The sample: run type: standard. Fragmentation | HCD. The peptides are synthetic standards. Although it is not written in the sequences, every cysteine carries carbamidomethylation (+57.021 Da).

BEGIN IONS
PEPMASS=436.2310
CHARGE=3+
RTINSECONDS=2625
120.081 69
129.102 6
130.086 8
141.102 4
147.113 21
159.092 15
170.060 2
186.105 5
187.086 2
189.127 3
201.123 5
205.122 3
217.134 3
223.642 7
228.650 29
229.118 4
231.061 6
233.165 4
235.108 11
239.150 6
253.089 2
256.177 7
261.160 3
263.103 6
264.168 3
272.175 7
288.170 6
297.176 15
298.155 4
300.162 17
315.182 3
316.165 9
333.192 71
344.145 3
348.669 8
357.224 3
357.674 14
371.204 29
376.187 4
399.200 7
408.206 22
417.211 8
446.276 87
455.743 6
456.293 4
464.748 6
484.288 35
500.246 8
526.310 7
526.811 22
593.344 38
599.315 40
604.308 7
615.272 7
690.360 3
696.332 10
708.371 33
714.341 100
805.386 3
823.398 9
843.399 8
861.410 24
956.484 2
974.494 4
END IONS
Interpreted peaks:
* 120.081 = b2-NH3++
* 129.102 = y1-H2O
* 130.086 = y1-NH3
* 147.113 = y1
* 159.092 = imm. W
* 186.105 = b3++
* 201.123 = internal DL-CO
* 223.642 = y3++
* 229.118 = internal DL
* 231.061 = internal DD
* 233.165 = internal FL-CO
* 235.108 = internal DF-CO
* 239.150 = b2-NH3
* 256.177 = b2
* 261.160 = internal FL
* 263.103 = internal DF
* 297.176 = y4++
* 300.162 = b5++
* 315.182 = y2-H2O
* 316.165 = y2-NH3
* 333.192 = y2
* 344.145 = internal DLD
* 348.669 = b6-H2O++
* 357.674 = b6++
* 371.204 = b3
* 376.187 = internal DFL
* 446.276 = y3
* 456.293 = a4
* 484.288 = b4
* 500.246 = internal RDLD
* 593.344 = y4
* 599.315 = b5
* 604.308 = y9++
* 690.360 = y5-H2O
* 696.332 = b6-H2O
* 708.371 = y5
* 714.341 = b6
* 805.386 = y6-H2O
* 823.398 = y6
* 843.399 = b7-H2O
* 861.410 = b7
* 956.484 = b8-H2O
* 974.494 = b8
Match: VRDLDDFLWK
Confidence in the match: almost certain
Close rivals: nothing close
Modified residues: none | Calculated mass: 1305.6717 Da | Error: -0.4 ppm | Matched intensity: 83% | Precursor neutral mass: 1305.671 Da